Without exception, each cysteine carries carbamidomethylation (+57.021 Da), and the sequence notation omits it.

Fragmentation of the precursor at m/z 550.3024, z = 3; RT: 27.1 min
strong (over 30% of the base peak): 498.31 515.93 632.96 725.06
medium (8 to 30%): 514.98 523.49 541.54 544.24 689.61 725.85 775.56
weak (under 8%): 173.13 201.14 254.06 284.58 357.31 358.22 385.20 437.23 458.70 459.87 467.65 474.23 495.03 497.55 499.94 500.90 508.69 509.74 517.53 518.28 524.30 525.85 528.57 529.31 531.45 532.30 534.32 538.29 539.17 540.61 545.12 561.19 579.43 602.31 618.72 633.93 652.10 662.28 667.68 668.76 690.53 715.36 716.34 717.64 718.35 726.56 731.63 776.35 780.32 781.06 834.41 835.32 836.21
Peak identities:
- a2, 173.13
- b2, 201.14
- b4, 385.20
- parent-H2O^3+, 544.24
- y11^2+, 632.96
- y12^2+, 689.61
- y13^2+, 725.06
- y14^2+, 775.56
Possible identities:
1. VTAIYLDGSSEPLKR, probable
Modifications: none | Chemical formula: C73H121N19O24 | Calculated mass: 1647.8832 Da | Intensity explained: 40% | Residues the ladder does not order: Y5-R15

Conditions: Taxonomy: Eubacterium limosum. Conditions of this sample: strain: ATCC 8486; genome: CP019962.1; material: cells; treatment: gamma-butyrobetaine as growth substrate; dose: 50 mM; medium: defined anaerobic low salt medium. For digestion, trypsin was used. Run on Orbitrap Fusion. Expect fragment mass errors of up to 0.5 m/z.